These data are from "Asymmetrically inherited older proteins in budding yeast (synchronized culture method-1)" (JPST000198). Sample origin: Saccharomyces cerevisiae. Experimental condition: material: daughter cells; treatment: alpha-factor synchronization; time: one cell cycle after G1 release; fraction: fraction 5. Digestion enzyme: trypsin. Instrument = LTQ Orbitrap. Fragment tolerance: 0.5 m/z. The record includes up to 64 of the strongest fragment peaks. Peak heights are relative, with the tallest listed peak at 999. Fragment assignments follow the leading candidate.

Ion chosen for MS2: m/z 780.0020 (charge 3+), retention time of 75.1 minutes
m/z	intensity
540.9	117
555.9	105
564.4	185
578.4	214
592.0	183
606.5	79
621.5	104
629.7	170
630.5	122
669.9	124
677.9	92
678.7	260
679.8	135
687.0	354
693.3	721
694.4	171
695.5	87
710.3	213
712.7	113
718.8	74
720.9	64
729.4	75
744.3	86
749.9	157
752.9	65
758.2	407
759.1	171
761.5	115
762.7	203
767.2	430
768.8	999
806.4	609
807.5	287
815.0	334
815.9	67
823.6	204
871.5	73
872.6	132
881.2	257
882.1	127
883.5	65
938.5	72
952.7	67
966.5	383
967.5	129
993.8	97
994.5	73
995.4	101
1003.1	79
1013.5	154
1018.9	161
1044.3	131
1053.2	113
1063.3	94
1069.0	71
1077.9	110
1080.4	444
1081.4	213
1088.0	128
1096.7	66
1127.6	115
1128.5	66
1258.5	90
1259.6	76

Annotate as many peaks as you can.
y5 (578.4), y6 +D (693.3), y7 +I (806.4), y8 +C[Carbamidomethyl] (966.5), y9 +N (1080.4), y9++ (540.9), y10++ +M (606.5), y14++ (815.0), y15++ +I (871.5), y17+++ +QH (669.9), y18++ +F (1077.9), y18+++ (718.8), b6 (710.3), b9 +GDM (1013.5), b10 +N (1127.6), b10++ (564.4), b11 +M (1258.5), b11++ (629.7), b12++ +N (687.0), b14++ +C[Carbamidomethyl]I (823.6), b15++ +D (881.2), b18++ +NET (1053.2), b19++ +S (1096.7), b12-H2O++ (677.9), b13++ or b7 (767.2), y6 isotope (694.4), y7 isotope (807.5), y8 isotope (967.5), y9 isotope (1081.4), b10 isotope (1128.5), b11 isotope (1259.6)

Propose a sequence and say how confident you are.
1. SPFQHIGDMNMNC[Carbamidomethyl]IDNETSK: near certain

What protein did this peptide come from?
Negative regulator of RAS-cAMP pathway (MKS1, P34072), residues 217 to 236.